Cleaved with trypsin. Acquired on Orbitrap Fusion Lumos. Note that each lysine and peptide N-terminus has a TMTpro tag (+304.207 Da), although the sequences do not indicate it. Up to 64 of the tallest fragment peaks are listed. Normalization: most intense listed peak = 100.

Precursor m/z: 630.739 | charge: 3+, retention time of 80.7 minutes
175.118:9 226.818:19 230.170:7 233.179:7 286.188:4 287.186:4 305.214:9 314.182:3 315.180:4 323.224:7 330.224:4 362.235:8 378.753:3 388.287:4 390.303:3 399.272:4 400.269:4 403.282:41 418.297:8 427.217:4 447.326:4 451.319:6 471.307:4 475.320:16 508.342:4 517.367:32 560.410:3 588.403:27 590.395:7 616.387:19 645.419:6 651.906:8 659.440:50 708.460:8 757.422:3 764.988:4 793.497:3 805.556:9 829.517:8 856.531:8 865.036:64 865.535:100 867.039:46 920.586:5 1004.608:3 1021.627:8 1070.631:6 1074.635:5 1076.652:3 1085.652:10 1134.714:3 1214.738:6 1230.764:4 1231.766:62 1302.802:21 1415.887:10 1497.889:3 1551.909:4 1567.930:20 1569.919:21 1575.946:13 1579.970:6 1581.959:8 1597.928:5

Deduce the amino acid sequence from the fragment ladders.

Taking the precursor at m/z 630.739 with its charge of 3+, we get a neutral mass of 1889.195 Da.

The y-ion series, read from the C-terminus, with a start of 19.018 (water plus a proton):
y1 175.118: +156.100 = R
y(n) 805.556: +630.438 = a gap that this step does not resolve
y(n) 920.586: +115.030 = D
y(n) 1021.627: +101.041 = T
y(n) 1134.714: +113.087 = L/I
y(n) 1231.766: +97.052 = P
y(n) 1302.802: +71.036 = A
y(n) 1415.887: +113.085 = L/I
Intact peptide (MH+) less the final y ion: 474.32 = maybe A + V, or G + L/I, after taking off the terminal +304.21; order not shown

Start at 1.007 (a proton) and follow the b series from the N-terminus:
b1 362.235: +361.228 = G with the terminal +304.21
b2 475.320: +113.085 = L/I
b3 588.403: +113.083 = L/I
b4 659.440: +71.037 = A
b(n) 1085.652: +426.212 = a gap that this step does not resolve

So far the sequence reads GLLAPLTD[gap 630.438]R, with masses in place of the unread parts. Leu and Ile weigh the same, so both are written L.

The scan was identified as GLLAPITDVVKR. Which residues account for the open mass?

Gap 630.438 -> VVK[+304.2071] (630.439)
The whole peptide comes to 1889.196 Da, against 1889.195 measured.

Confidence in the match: almost certain
Interpreted peaks: y1 (175.118); intact tag (305.214); b1 (362.235); y4^2 (403.282); int. PITD (427.217); a2 (447.326); b2 (475.320); a3 (560.410); b3 (588.403); y2-NH3 (590.395); y8^2 (616.387); y9^2 (651.906); b4 (659.440); y11^2 (764.988); y4 (805.556); y5 (920.586); y6-NH3 (1004.608); y6 (1021.627); b8 (1085.652); y7 (1134.714); y8-NH3 (1214.738); y8 (1231.766); y9 (1302.802); y10 (1415.887)